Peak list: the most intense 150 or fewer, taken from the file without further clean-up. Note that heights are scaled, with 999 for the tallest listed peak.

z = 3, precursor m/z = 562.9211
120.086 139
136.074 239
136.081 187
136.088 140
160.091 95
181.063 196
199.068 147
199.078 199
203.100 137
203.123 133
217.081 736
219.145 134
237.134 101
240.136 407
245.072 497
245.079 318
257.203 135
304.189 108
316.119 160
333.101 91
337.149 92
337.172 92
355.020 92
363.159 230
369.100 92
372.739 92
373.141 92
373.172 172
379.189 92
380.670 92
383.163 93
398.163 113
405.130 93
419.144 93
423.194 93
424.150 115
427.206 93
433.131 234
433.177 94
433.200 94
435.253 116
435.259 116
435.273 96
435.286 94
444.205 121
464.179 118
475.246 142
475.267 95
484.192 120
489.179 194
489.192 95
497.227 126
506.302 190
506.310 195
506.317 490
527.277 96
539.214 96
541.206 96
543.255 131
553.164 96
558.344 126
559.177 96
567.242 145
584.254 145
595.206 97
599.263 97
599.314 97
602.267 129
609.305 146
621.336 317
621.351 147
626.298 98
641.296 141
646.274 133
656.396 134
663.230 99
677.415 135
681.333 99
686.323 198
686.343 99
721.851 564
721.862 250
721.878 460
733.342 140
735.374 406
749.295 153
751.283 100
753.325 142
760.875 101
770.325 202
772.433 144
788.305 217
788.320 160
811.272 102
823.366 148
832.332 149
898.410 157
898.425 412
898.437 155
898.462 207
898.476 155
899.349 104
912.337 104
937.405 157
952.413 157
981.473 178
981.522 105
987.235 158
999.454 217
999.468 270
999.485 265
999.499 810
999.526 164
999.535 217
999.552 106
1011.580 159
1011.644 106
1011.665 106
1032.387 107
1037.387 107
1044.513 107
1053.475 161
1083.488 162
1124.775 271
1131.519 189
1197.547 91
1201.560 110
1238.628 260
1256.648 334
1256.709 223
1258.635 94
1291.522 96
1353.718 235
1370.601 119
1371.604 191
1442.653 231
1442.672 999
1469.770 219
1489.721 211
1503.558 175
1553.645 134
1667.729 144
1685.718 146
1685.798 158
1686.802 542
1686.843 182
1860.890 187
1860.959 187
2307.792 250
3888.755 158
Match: DEADEKTYNDALFR
Posterior probability: 0.99
Elemental formula: C72H107N19O28 | Error: -7.0 ppm | Bonds covered: 9 of 13 | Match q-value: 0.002 | Protein: Claudin domain-containing protein 1 (CLDND1, Q9NY35) | Location: 57-70 | Species: Homo sapiens | Observed mass: 1685.741 Da | Order not shown by the fragments: D1-E2, E5-K6, L12-R14
Labelled peaks: 136.074 is imm(Y), 217.081 is a2, 245.079 is b2, 316.119 is b3, 373.172 is int DEK, 435.273 is y3, 464.179 is int YNDA, 506.310 is y4, 621.336 is y5, 686.323 is y11^2, 721.851 is y12^2, 735.374 is y6, 898.437 is y7, 981.473 is y8-H2O, 999.485 is y8, 1238.628 is y10-H2O, 1256.648 is y10, 1442.672 is y12

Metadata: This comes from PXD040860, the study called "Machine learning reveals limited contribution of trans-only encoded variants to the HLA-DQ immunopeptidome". organism=Homo sapiens. Take into account that no protease digestion was applied to these peptides. Data acquired on TripleTOF 5600.